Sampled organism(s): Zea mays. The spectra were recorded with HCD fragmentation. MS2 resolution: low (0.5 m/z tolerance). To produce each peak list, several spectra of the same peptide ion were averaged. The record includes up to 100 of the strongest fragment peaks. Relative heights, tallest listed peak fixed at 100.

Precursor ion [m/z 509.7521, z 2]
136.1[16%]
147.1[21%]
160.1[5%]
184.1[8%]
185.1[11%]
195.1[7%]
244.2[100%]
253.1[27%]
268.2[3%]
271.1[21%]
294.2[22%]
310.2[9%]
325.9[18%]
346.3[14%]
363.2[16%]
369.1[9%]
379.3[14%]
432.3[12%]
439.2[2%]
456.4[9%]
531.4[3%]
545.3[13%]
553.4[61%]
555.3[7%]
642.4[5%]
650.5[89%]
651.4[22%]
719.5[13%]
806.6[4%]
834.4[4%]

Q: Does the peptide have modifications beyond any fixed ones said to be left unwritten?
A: Yes (phosphorylation on S2).

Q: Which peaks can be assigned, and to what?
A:
m/z 147.1: y1 +K
m/z 244.2: y2 +P
m/z 456.4: y4 +VL
m/z 553.4: y5 +P
m/z 650.5: y6 +P
m/z 325.9: y6^2+
m/z 369.1: b3 +NS[Phospho]S
m/z 439.2: y4-NH3
m/z 719.5: y7-H2O
m/z 806.6: y8-H3PO4
m/z 184.1: b2-H3PO4
m/z 271.1: b3-H3PO4
m/z 651.4: y6 M+1

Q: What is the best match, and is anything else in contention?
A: NS[Phospho]SPPVLPK
How sure: 90%
Other contenders: NSS[Phospho]PPVLPK (confidence 10%)

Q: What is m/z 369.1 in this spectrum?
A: The peak at m/z 369.1 comes from b3, that is, the first 3 residues (NSS), charge 1+.

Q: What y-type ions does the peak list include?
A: y1, y2, y4, y5 and y6.

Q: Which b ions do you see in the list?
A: b3.